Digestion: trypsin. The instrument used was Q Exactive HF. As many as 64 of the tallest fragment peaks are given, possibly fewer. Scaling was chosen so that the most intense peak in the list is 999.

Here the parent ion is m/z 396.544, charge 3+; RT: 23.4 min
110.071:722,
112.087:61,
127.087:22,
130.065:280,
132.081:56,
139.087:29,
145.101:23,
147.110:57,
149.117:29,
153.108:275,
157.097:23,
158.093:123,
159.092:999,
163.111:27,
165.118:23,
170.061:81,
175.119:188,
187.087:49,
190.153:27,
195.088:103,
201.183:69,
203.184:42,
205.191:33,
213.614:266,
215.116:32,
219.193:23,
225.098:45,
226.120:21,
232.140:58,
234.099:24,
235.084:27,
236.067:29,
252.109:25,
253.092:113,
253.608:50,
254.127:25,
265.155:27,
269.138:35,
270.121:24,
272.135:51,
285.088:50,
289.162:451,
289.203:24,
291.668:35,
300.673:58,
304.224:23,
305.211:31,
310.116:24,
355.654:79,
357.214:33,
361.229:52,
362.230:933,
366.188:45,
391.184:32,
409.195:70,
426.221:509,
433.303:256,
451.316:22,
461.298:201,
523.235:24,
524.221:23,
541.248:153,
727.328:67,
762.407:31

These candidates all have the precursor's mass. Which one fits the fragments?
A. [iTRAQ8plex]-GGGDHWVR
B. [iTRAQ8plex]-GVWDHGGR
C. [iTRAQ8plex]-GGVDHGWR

[iTRAQ8plex]-GVWDHGGR, candidate B.

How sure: very strong, 99%
Assigned peaks: y1 (175.119), y2 (232.140), y3 (289.162), y4 (426.221), y4^2 (213.614), y5 (541.248), y6 (727.328), b2 (461.298), b4 (762.407), y1-NH3 (158.093), y2-NH3 (215.116), y3-NH3 (272.135), y4-NH3 (409.195), y5-H2O (523.235), y5-NH3 (524.221), y6-NH3^2 (355.654), internal-HG (195.088), internal-DH-CO (225.098), internal-HGG (252.109), internal-DH (253.092), internal-DHG (310.116), imm H (110.071), imm R-NH3 (112.087), imm W (159.092), intact tag (305.211)